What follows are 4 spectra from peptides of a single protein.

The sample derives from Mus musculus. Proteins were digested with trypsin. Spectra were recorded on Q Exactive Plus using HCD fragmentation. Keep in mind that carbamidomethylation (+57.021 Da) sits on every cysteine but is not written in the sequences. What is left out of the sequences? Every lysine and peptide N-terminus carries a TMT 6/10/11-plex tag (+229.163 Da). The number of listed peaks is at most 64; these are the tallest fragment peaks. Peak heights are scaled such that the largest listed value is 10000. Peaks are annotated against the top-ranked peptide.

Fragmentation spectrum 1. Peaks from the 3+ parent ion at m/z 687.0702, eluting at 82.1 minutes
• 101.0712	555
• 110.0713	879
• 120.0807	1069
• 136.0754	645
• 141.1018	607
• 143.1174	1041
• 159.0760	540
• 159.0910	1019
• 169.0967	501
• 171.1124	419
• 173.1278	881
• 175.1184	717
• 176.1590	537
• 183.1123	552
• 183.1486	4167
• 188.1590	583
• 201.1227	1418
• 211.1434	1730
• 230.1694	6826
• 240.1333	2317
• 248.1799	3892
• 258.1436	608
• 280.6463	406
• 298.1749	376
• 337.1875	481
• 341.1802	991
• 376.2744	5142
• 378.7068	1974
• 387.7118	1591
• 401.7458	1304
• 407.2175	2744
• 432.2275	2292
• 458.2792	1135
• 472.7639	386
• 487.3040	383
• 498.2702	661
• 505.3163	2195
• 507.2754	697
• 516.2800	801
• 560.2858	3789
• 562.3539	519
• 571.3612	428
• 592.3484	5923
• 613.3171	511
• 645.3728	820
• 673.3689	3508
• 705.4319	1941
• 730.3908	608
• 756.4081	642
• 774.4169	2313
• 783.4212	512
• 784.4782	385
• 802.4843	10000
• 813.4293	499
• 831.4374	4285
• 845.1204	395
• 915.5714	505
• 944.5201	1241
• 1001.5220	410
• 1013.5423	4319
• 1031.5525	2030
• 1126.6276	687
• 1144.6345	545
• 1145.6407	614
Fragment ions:
376.2744 y1 +K
505.3163 y2 +E
592.3484 y3 +S
705.4319 y4 +L
802.4843 y5 +P
401.7458 y5++
915.5714 y6 +L
432.2275 b2 +SD
560.2858 b3 +Q
673.3689 b4 +L
774.4169 b5 +T
831.4374 b6 +G
944.5201 b7 +L
1031.5525 b8 +S
1144.6345 b9 +L
487.3040 y2-H2O
784.4782 y5-H2O
756.4081 b5-H2O
813.4293 b6-H2O
1013.5423 b8-H2O
1126.6276 b9-H2O
645.3728 a4
143.1174 int(GL-CO)
159.0760 int(TG)
171.1124 int(GL)
173.1278 int(LS-CO)
183.1123 int(LS-H2O)
183.1486 int(LP-CO)
201.1227 int(LS)
211.1434 int(LP)
240.1333 int(GLS-H2O)
258.1436 int(GLS)
298.1749 int(PLS)
101.0712 Imm-Q
230.1694 tag ion
1145.6407 b9 isotope
Peptide: SDQLTGLSLLPLSEK
Certainty: almost certain
Competing matches: none in contention

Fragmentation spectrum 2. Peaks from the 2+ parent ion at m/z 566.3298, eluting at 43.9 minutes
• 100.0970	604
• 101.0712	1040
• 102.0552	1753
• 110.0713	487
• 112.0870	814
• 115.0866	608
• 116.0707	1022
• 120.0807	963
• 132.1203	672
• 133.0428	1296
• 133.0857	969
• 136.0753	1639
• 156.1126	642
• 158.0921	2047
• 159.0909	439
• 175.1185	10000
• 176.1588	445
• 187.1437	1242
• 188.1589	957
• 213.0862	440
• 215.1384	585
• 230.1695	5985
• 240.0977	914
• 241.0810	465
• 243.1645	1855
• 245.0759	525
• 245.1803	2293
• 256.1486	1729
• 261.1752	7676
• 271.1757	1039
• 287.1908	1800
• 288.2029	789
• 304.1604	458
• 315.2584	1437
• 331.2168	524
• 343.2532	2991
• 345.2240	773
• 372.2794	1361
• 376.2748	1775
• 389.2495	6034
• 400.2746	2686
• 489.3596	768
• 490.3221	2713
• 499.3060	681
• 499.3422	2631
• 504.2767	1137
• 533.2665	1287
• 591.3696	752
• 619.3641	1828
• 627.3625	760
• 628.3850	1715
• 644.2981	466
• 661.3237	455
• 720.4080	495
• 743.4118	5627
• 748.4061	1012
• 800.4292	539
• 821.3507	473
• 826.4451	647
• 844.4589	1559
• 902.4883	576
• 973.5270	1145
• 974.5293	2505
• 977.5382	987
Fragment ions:
175.1185 y1 +R
288.2029 y2 +L
389.2495 y3 +T
504.2767 y4 +D
287.1908 b1 +G
400.2746 b2 +L
499.3422 b3 +V
628.3850 b4 +E
743.4118 b5 +D
844.4589 b6 +T
158.0921 y1-NH3
271.1757 y2-NH3
826.4451 b6-H2O
372.2794 a2
102.0552 Imm-E
112.0870 Imm-R-NH3
230.1695 tag ion
Peptide: GLVEDTLR
Certainty: almost certain
Competing matches: none in contention

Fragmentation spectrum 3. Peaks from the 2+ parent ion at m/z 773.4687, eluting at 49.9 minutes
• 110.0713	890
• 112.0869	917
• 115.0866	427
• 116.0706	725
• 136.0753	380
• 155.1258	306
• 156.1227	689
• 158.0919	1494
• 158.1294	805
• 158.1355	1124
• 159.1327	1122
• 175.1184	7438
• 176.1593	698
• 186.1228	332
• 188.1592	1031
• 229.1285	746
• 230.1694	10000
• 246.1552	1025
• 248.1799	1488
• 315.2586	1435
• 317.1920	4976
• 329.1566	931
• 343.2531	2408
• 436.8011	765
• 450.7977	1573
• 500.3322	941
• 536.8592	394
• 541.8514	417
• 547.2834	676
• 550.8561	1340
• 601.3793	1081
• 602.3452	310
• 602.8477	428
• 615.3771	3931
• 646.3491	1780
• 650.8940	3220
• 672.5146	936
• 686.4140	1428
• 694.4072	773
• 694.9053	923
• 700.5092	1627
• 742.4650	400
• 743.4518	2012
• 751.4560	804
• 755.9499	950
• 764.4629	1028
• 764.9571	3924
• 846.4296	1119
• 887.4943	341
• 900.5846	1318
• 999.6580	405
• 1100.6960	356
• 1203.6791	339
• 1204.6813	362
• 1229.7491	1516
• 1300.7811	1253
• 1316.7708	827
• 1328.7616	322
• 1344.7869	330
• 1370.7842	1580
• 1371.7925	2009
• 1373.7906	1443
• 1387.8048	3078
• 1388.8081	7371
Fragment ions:
175.1184 y1 +R
246.1552 y2 +A
317.1920 y3 +A
547.2834 y5 +TE
646.3491 y6 +V
846.4296 y8 +AE
1203.6791 y9 +K
602.3452 y9++
343.2531 b1 +L
700.5092 b2 +K
900.5846 b4 +AE
999.6580 b5 +V
500.3322 b5++
1100.6960 b6 +T
550.8561 b6++
1229.7491 b7 +E
615.3771 b7++
1300.7811 b8 +A
650.8940 b8++
686.4140 b9++ +A
158.0919 y1-NH3
229.1285 y2-NH3
541.8514 b6-H2O++
315.2586 a1
672.5146 a2
764.4629 parent-H2O++
764.9571 parent-NH3++
112.0869 Imm-R-NH3
230.1694 tag ion
602.8477 y9++ isotope
1204.6813 y9 isotope
Peptide: LKAEVTEAAR
Certainty: almost certain
Competing matches: none in contention

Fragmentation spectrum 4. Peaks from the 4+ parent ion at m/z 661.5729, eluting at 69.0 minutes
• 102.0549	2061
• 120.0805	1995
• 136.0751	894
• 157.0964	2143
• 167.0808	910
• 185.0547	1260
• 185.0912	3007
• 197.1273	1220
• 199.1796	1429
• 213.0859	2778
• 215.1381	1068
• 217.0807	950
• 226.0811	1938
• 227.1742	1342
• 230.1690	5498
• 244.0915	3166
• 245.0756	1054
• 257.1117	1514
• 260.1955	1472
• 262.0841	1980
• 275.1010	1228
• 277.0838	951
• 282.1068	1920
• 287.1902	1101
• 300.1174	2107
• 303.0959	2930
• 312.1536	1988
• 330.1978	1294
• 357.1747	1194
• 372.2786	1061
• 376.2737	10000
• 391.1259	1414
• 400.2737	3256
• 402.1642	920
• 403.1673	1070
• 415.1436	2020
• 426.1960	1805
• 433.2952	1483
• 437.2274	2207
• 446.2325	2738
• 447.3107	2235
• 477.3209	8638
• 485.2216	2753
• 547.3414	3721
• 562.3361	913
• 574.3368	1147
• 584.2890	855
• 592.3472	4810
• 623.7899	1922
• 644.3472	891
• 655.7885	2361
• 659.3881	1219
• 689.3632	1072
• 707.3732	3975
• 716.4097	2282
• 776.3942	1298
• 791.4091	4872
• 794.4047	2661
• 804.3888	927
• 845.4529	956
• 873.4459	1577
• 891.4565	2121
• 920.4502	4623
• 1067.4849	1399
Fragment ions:
376.2737 y1 +K
477.3209 y2 +T
592.3472 y3 +D
707.3732 y4 +D
794.4047 y5 +S
891.4565 y6 +P
446.2325 y6++
287.1902 b1 +G
400.2737 b2 +L
547.3414 b3 +F
791.4091 b5 +DE
920.4502 b6 +E
1067.4849 b7 +M(ox)
574.3368 y3-H2O
689.3632 y4-H2O
776.3942 y5-H2O
873.4459 y6-H2O
437.2274 y6-H2O++
372.2786 a2
157.0964 int(PS-CO)
167.0808 int(PS-H2O)
185.0912 int(PS)
197.1273 int(LT-H2O)
199.1796 int(IL-CO)
213.0859 int(DP)
215.1381 int(LT)
217.0807 int(TD)
226.0811 int(NE-H2O)
227.1742 int(IL)
244.0915 int(NE)
245.0756 int(DE)
262.0841 int(M(ox)N)
277.0838 int(EM(ox))
282.1068 int(DPS-H2O)
300.1174 int(DPS)
357.1747 int(NEI)
391.1259 int(EM(ox)N)
415.1436 int(DPSD)
102.0549 Imm-E
120.0805 Imm-F
230.1690 tag ion
Peptide: GLFDEEM(ox)NEILTDPSDDTK
Certainty: almost certain
Competing matches: none in contention

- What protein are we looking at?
  Plectin (Plec, Q9QXS1).